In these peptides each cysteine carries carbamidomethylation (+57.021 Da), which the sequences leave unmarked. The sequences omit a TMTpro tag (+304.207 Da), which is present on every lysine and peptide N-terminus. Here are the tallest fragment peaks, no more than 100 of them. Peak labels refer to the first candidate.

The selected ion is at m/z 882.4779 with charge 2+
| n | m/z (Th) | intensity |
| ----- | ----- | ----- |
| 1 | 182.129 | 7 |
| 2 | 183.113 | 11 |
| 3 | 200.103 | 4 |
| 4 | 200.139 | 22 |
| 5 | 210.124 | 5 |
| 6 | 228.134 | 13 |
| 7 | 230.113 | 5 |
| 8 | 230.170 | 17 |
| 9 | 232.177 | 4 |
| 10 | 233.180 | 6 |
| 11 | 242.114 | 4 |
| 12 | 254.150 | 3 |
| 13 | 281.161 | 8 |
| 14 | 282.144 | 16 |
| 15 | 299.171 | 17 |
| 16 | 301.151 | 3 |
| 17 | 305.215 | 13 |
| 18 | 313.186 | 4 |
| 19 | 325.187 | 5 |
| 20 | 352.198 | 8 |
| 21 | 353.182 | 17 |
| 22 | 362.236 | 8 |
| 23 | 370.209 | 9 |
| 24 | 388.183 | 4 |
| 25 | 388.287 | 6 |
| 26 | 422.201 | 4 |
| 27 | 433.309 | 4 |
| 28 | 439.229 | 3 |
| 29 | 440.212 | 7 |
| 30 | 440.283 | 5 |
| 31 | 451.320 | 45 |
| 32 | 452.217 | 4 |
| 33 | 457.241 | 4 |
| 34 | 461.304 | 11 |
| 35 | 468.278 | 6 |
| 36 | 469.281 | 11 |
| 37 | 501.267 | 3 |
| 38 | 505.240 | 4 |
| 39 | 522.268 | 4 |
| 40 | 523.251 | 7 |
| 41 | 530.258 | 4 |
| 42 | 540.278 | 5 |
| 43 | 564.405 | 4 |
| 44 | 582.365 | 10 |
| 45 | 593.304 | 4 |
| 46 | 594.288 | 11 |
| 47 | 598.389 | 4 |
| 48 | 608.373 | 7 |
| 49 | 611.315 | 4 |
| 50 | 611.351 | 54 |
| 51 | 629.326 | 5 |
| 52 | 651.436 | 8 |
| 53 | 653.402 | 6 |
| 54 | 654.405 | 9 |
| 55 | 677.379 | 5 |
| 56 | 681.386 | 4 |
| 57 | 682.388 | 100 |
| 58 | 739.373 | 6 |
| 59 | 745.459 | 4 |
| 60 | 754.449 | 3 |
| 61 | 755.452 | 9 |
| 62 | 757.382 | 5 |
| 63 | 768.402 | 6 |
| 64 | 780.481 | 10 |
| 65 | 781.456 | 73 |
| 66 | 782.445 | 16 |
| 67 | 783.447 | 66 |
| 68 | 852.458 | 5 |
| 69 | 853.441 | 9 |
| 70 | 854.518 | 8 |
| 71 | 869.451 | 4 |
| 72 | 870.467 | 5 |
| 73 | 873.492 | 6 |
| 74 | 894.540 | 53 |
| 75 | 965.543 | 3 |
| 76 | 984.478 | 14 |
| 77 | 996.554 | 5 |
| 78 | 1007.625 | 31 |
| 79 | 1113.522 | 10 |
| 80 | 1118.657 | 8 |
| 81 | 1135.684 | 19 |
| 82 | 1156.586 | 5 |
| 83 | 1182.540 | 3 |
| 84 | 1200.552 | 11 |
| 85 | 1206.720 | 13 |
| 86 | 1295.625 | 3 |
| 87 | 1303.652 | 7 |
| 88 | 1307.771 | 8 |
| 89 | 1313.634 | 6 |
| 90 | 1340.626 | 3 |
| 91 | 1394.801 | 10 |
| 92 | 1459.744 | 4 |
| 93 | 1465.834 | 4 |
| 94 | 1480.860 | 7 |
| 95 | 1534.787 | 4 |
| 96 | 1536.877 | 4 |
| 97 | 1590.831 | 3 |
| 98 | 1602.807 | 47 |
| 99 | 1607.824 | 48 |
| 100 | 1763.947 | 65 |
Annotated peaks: 451.32 (y1 +K), 564.41 (y2 +I), 651.44 (y3 +S), 780.48 (y4 +E), 996.55 (y6 +TD), 1156.59 (y7 +C), 1303.65 (y8 +F), 362.24 (b1 +G), 461.30 (b2 +V), 608.37 (b3 +F), 768.40 (b4 +C), 869.45 (b5 +T), 984.48 (b6 +D), 1113.52 (b7 +E), 1200.55 (b8 +S), 1313.63 (b9 +I), 1182.54 (b8-H2O), 1295.63 (b9-H2O), 433.31 (a2), 1763.95 (prec), 305.22 (cleaved tag)
Suggested sequence: GVFCTDESIK
Posterior probability: 0.90
PTMs: only the fixed ones; Chemical formula: C65[13C]14H128N14[15N]4O24S; Monoisotopic mass: 1762.9421 Da; Precursor mass error: -0.5 ppm; Backbone bonds with an ion: 9 of 9; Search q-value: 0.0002; Protein: Phospholipid phosphatase 1 (Plpp1, O08564); Protein positions: 37-46; Neutral mass: 1762.941 Da; Order taken from the database: none

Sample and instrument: The sample was sourced from Rattus norvegicus. Conditions of this sample: material: hippocampus; time: young adult (8 weeks old at start); tmt mix: ethanol gavage and water gavage rats; fraction: 3. The sample was digested using trypsin. The measurements were made on Q Exactive HF.